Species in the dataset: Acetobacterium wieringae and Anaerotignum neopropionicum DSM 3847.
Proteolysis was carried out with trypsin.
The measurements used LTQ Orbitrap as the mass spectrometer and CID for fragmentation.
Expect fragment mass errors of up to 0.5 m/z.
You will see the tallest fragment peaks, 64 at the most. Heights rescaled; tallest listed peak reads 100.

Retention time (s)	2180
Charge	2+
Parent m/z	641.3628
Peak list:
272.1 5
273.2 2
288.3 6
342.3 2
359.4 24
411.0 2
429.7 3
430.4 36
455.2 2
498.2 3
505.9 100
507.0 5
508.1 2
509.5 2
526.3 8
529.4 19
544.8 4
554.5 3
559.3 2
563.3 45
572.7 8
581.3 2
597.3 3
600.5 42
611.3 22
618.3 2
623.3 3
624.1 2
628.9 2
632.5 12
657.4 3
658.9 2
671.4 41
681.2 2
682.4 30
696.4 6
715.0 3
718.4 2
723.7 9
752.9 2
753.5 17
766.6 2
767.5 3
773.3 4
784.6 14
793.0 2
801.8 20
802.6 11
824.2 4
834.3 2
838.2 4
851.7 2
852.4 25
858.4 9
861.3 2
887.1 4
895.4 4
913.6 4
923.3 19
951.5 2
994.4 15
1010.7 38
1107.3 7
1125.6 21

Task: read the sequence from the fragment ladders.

A precursor at m/z 641.3628 with charge 2+ means a neutral mass of 1280.711 Da.

With water plus a proton (19.018) as the starting point, the y ladder from the C-terminus reads:
y2 288.3: +269.3 = a gap that could be L/I + R
y3 359.4: +71.1 = A
y4 430.4: +71.0 = A
y5 529.4: +99.0 = V
y6 600.5: +71.1 = A
y7 671.4: +70.9 = A
y8 784.6: +113.2 = L/I
y9 913.6: +129.0 = E
y10 1010.7: +97.1 = P
y11 1125.6: +114.9 = D
Taking the last y ion from MH+ leaves 156.1 = a gap that could be R, or G + V

In the b series, reading runs from the N-terminus and begins at a proton (1.007):
b? 272.1: +271.1 = a gap that could be D + R
b? 498.2: +226.1 = a gap that could be E + P, or L/I + L/I
b? 611.3: +113.1 = L/I
b? 682.4: +71.1 = A
b? 753.5: +71.1 = A
b? 852.4: +98.9 = V
b? 923.3: +70.9 = A
b? 994.4: +71.1 = A
Subtract the last b ion from the whole peptide (MH+, less water): 269.3 = a gap that could be L/I + R

Together the steps give [gap 156.1]DPELAAVAA[gap 269.3], with each open stretch written as its mass. L is written for L/I.

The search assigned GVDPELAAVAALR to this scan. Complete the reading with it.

The gap of 156.1 is GV, calculated 156.090.
The gap of 269.3 is LR, calculated 269.185.
The peptide's calculated mass is 1280.709 Da.

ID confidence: almost certain
Peak annotations: y10^2 505.9, y11^2 563.3, y6 600.5, y7 671.4, y10 1010.7, y4 430.4, b7 682.4, b9 852.4, y3 359.4, b6 611.3, y11 1125.6, y5 529.4, b10 923.3, b8 753.5, b11 994.4, y8 784.6, precursor-H2O^2 632.5, y2 288.3, b3 272.1, y9 913.6, y8-NH3 767.5, b5 498.2